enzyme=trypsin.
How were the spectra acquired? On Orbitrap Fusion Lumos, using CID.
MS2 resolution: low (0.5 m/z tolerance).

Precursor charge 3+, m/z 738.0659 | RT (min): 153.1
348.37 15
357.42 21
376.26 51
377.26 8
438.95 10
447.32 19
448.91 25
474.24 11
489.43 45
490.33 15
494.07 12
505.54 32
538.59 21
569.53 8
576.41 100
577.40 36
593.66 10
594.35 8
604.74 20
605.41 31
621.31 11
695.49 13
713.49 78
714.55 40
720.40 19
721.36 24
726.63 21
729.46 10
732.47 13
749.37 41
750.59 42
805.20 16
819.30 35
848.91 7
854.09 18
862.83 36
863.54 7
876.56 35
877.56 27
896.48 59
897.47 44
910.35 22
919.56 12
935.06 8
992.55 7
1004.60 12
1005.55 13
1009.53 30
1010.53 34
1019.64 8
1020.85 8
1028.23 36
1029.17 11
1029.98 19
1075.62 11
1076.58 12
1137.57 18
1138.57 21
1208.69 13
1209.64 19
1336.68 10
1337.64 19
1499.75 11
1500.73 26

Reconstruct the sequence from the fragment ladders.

Precursor at m/z 738.0659 and 3+, hence neutral mass 2211.176 Da.

With water plus a proton (19.018) as the starting point, the y ladder from the C-terminus reads:
y1 376.26: +357.24 = K(+229.16)
y2 489.43: +113.17 = L/I
y3 576.41: +86.98 = S
y4 713.49: +137.08 = H
y5 876.56: +163.07 = Y
y6 1004.60: +128.04 = Q
y7 1075.62: +71.02 = A
Last y -> MH+ (whole peptide): 1136.56 = an open gap

b ions read from the N-terminal end; the starting point is a proton (1.007):
b2 474.24: +473.23 = a gap that could be D + E, or F + P, or L/I + M, or M(+15.99) + P, after taking off the terminal +229.16
b3 621.31: +147.07 = F
b4 749.37: +128.06 = Q
b5 896.48: +147.11 = F
b6 1009.53: +113.05 = L/I
b7 1137.57: +128.04 = Q
b8 1208.69: +71.12 = A
b9 1336.68: +127.99 = Q
b10 1499.75: +163.07 = Y

The steps fix <473.23>FQFLQAQYHSLK[+229.1629], where a mass stands for residues that they leave open. Read L as L or I.

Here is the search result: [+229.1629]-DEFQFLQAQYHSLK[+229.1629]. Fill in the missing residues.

Gap 473.23 -> [+229.1629]-DE (473.232)
Its calculated mass is 2211.173 Da, and the precursor gives 2211.176.

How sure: 0.99
Fragment matches: y4 2+ = 357.42, y1 = 376.26, y1 isotope = 377.26, y5 2+ = 438.95, b5 2+ = 448.91, b2 = 474.24, y2 = 489.43, y2 isotope = 490.33, y7 2+ = 538.59, b7 2+ = 569.53, y3 = 576.41, y3 isotope = 577.40, b8 2+ = 604.74, b3 = 621.31, y4-H2O = 695.49, y4 = 713.49, y4 isotope = 714.55, a4 = 721.36, b4 = 749.37, b10 2+ = 750.59, b11 2+ = 819.30, b12 2+ = 862.83, y5 = 876.56, b5 = 896.48, b6-NH3 = 992.55, y6 = 1004.60, b6 = 1009.53, y7 = 1075.62, b7 = 1137.57, b8 = 1208.69, b9 = 1336.68, b10 = 1499.75